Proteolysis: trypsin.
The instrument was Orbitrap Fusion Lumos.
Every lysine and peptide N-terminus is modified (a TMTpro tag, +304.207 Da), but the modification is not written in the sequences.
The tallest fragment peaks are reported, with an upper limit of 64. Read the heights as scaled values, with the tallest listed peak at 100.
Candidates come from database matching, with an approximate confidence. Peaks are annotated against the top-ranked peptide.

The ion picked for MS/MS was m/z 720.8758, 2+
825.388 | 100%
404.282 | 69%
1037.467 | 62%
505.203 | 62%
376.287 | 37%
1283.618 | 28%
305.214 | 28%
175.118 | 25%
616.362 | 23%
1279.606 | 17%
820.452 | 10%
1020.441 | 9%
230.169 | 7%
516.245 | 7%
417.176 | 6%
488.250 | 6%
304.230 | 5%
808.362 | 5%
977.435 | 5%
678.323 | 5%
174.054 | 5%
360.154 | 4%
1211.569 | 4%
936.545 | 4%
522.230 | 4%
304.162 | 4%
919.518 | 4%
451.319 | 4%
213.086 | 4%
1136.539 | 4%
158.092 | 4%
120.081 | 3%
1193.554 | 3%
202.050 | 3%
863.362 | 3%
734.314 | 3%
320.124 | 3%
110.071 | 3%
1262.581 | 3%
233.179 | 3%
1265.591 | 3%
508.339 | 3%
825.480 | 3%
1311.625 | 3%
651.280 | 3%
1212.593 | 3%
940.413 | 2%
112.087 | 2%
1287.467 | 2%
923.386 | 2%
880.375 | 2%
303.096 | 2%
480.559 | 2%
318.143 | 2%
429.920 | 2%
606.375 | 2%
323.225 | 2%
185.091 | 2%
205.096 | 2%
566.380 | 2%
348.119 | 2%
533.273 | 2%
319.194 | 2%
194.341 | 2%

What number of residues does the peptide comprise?
Residue count: 9.

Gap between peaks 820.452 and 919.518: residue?
The spacing of 99.066 matches valine (V), whose residue mass is 99.068.

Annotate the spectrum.
y1 (175.118) | y2 (304.162) | y3 (522.230) | y5 (678.323) | y6 (825.388) | y7 (940.413) | y8 (1037.467) | b1 (404.282) | b3 (616.362) | b5 (820.452) | b6 (919.518) | y1-NH3 (158.092) | y3-NH3 (505.203) | y6-NH3 (808.362) | y7-NH3 (923.386) | y8-NH3 (1020.441) | a1 (376.287) | internal-PD-CO (185.091) | internal-FG (205.096) | internal-PD (213.086) | internal-VW[Dioxidation] (318.143) | internal-DFG (320.124) | internal-W[Dioxidation]E (348.119) | internal-PDF (360.154) | internal-PDFG (417.176) | internal-PDFGV (516.245) | internal-PDFGVW[Dioxidation] (734.314) | imm(R-NH3) (112.087) | imm(F) (120.081) | cleaved tag (305.214)

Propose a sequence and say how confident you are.
1. VPDFGVW[Dioxidation]ER: 90%

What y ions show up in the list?
y1, y2, y3, y5, y6, y7 and y8.